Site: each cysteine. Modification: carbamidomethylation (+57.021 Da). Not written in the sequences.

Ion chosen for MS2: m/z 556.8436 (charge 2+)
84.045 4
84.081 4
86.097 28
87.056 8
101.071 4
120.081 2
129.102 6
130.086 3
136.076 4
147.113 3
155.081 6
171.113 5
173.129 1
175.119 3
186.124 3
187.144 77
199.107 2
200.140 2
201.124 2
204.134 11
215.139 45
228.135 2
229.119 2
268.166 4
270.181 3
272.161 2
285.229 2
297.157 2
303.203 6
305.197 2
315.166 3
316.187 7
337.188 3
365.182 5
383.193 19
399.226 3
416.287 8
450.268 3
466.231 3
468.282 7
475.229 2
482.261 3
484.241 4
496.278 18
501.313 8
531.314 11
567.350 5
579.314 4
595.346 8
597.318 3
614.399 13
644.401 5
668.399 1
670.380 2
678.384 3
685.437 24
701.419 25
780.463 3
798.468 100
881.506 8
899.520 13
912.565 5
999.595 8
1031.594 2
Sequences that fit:
- ISNLAIINVR	99%
Elemental formula: C49H89N15O14
Calculated monoisotopic mass: 1111.6713 Da
Error: +1.2 ppm
Share of listed intensity explained: 20%
Cleavages seen: 7 of 9
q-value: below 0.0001
Fragment assignments: 86.097 = immonium L/I | 87.056 = immonium N | 173.129 = a2 | 175.119 = y1 | 201.124 = b2 | 297.157 = b3-H2O | 315.166 = b3 | 482.261 = b5-NH3 | 501.313 = y4 | 595.346 = b6-NH3 | 614.399 = y5 | 685.437 = y6 | 912.565 = y8 | 999.595 = y9
Likely co-fragmented peptide: TLTPGIDLVGK, 2+, precursor 557.33. Ions: 147.113 = y1 | 204.134 = y2 | 215.139 = b2 | 303.203 = y3 | 316.187 = b3 | 416.287 = y4 | 531.314 = y5 | 644.401 = y6 | 701.419 = y7 | 798.468 = y8 | 899.520 = y9

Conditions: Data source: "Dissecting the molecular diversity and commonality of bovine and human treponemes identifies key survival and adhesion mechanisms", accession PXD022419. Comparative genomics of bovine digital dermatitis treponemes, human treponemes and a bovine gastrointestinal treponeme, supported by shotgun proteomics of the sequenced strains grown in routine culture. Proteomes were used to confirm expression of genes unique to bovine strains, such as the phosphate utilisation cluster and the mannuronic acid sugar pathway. Conditions of this sample: organism: Treponema phagedenis; material: cell pellet. Peptides were produced with trypsin as the protease. The peptides were measured on Q Exactive.